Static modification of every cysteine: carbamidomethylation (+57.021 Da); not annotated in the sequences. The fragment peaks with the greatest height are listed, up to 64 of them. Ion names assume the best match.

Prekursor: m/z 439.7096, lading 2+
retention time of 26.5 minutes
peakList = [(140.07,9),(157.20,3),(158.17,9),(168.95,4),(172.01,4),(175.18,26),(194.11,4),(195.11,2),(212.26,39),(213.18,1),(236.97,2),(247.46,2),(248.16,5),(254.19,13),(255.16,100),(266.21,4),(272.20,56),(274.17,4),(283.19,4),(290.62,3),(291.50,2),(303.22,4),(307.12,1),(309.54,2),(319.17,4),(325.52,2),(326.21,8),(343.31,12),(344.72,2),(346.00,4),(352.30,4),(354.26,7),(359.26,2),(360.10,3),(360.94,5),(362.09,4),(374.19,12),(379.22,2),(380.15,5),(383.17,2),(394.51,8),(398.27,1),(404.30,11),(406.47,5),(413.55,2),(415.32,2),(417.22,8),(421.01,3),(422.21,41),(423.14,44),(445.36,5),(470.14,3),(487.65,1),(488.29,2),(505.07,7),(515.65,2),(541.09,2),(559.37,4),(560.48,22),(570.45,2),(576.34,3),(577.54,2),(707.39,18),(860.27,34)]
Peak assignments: {"157.20": "y1-H2O+", "158.17": "y1-NH3+", "172.01": "b2+", "175.18": "y1+", "303.22": "y2+", "319.17": "b3+", "354.26": "y6++", "374.19": "y3+", "417.22": "b4-NH3+", "445.36": "y4+", "488.29": "b5-NH3+", "559.37": "b6-NH3+", "560.48": "y5+", "576.34": "b6+", "707.39": "y6+"}
Shortlist:
- GNFDAAQR (0.99)
Molecular formula: C36H55N13O13
Share of listed intensity explained: 21%
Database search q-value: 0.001
Source protein: BLTX729 (SAA2, A0A076L0C1)
Protein's organism: Nephila pilipes
Order taken from the database: G1-N2

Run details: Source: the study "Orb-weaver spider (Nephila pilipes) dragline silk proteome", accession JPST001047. Material from Nephila pilipes was analysed. Experimental condition: material: dragline silk. The enzyme used for digestion was trypsin. The instrument in this experiment was LTQ Orbitrap. The fragment scans are low resolution (about ±0.5 m/z).